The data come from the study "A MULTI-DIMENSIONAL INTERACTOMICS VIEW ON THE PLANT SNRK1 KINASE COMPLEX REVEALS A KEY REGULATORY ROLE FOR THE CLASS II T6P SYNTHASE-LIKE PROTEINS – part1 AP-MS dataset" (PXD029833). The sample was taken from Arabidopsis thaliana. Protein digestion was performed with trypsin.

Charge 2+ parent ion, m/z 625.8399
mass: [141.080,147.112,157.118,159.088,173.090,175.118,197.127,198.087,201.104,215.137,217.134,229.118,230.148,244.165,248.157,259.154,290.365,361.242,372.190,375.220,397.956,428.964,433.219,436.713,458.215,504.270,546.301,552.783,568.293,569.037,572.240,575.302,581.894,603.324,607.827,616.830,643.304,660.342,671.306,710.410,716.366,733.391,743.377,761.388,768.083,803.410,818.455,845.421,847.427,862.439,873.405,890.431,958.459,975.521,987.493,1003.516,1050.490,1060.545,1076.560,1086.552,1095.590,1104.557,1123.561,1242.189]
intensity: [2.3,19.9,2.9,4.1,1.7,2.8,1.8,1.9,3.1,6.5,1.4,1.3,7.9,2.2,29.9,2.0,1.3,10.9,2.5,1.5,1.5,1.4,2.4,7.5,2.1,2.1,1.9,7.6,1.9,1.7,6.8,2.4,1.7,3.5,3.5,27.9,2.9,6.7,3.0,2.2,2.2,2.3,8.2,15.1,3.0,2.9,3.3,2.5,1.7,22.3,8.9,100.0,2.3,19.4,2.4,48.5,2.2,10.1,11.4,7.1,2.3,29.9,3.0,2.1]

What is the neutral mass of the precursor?
Mass (neutral) 1249.665 Da, computed as (m/z − 1.00728) × 2.

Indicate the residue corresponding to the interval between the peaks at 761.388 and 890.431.
The two peaks differ by 129.043; this matches glutamate (E), residue mass 129.043.

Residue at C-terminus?
Lysine (K)

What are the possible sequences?
RFELGGTELTK
Confidence: very high

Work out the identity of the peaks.
147.112: y1, 248.157: y2, 361.242: y3, 818.455: y8, 433.219: b3, 546.301: b4, 603.324: b5, 660.342: b6, 761.388: b7, 890.431: b8, 1003.516: b9, 1104.557: b10, 552.783: b10^2, 230.148: y2-18, 1076.560: y10-18, 743.377: b7-18, 372.190: b7-18^2, 873.405: b8-17, 436.713: b8-18^2, 1086.552: b10-18, 733.391: a7, 862.439: a8, 975.521: a9, 616.830: precursor-18^2, 197.127: internal LT-18, 215.137: internal LT

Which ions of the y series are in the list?
y1, y2, y3 and y8.